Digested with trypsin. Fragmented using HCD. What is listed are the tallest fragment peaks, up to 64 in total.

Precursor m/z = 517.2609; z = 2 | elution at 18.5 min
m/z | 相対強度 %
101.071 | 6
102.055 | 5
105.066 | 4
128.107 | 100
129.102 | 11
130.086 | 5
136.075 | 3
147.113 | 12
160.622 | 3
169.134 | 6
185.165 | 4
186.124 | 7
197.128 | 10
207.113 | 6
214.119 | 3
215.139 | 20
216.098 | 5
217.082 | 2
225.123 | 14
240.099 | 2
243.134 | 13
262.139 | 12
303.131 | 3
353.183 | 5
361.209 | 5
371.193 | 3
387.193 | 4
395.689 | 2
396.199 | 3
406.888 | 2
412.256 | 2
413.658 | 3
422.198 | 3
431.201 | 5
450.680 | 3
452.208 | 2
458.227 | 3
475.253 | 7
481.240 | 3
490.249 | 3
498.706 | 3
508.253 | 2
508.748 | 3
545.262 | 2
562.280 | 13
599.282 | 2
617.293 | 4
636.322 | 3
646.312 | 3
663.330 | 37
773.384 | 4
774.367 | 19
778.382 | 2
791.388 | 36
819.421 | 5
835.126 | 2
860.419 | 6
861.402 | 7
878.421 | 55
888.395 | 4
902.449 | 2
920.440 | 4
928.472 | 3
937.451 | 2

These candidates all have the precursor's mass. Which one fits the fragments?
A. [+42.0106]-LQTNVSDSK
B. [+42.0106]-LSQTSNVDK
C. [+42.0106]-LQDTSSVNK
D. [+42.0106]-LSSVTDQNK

B, namely [+42.0106]-LSQTSNVDK.

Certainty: 0.99
Explained peaks:
* 147.113 = y1 +K
* 262.139 = y2 +D
* 361.209 = y3 +V
* 475.253 = y4 +N
* 562.280 = y5 +S
* 663.330 = y6 +T
* 791.388 = y7 +Q
* 396.199 = y7²⁺
* 878.421 = y8 +S
* 243.134 = b2 +[+42.0106]-LS
* 371.193 = b3 +Q
* 129.102 = y1-H2O
* 130.086 = y1-NH3
* 458.227 = y4-NH3
* 773.384 = y7-H2O
* 774.367 = y7-NH3
* 387.193 = y7-H2O²⁺
* 861.402 = y8-NH3
* 431.201 = y8-NH3²⁺
* 225.123 = b2-H2O
* 353.183 = b3-H2O
* 128.107 = a1
* 215.139 = a2
* 508.253 = precursor-H2O²⁺
* 508.748 = precursor-NH3²⁺
* 186.124 = int NV-CO
* 214.119 = int NV
* 216.098 = int SQ
* 303.131 = int TSN
* 101.071 = immonium Q